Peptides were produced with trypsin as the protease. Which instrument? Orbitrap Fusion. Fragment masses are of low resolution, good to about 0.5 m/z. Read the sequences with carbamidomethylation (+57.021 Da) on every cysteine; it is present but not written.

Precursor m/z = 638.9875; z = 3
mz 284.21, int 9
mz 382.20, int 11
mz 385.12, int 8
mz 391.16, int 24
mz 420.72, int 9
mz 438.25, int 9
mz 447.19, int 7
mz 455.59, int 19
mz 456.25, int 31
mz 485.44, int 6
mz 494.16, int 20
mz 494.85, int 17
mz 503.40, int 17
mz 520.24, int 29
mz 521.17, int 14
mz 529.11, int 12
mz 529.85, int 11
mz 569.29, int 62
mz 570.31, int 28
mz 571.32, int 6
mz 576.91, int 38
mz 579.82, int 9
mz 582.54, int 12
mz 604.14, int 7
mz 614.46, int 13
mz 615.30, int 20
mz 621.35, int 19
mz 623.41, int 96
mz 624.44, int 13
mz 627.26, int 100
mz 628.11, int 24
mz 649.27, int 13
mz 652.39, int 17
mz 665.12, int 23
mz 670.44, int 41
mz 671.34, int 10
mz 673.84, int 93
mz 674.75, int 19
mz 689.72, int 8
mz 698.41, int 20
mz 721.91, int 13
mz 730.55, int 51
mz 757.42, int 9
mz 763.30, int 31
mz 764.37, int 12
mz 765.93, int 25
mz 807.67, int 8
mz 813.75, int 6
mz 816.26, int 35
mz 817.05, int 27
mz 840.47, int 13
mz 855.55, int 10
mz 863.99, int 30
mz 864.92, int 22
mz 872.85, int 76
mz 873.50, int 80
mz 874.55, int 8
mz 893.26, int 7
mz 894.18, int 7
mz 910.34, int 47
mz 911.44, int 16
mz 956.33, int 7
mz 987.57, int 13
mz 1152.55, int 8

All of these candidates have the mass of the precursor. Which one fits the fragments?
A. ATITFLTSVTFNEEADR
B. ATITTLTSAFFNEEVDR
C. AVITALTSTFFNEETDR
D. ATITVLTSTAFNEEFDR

AVITALTSTFFNEETDR, listed as C.

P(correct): 0.99
Fragment assignments:
- 623.41: y10^2
- 673.84: y11^2
- 872.85: y15^2
- 569.29: b6
- 730.55: y12^2
- 910.34: y7
- 670.44: b7
- 576.91: b11^2
- 816.26: y14^2
- 456.25: b5
- 763.30: y6
- 520.24: y4
- 570.31: b6 iso1
- 765.93: y13^2
- 391.16: y3
- 698.41: b13^2
- 652.39: b7-H2O
- 503.40: b10^2
- 911.44: y7 iso1
- 987.57: b10-H2O
- 649.27: y5
- 840.47: b9-H2O
- 764.37: y6 iso1
- 529.11: y8^2
- 382.20: y6^2
- 671.34: b7 iso1
- 420.72: b9-H2O^2
- 757.42: b8
- 284.21: b3
- 438.25: b5-H2O
- 579.82: y9^2
- 385.12: b4
- 1152.55: b11
- 893.26: y7-NH3